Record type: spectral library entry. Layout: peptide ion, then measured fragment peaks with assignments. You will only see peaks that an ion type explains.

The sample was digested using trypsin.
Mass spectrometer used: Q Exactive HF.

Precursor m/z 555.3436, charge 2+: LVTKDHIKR
    86.098 -> I=2536 [imm L/I]
    175.119 -> I=2550 [y1+]
    185.165 -> I=6040 [a2+]
    213.160 -> I=2885 [b2+]
    230.149 -> I=2430 [int(TK)]
    449.266 -> I=9999 [y7++]
    498.799 -> I=3004 [y8++]
    553.356 -> I=6766 [y4+]
    668.383 -> I=4681 [y5+]
    796.475 -> I=3062 [y6+]
    897.526 -> I=6382 [y7+]
Chance of being right: 99%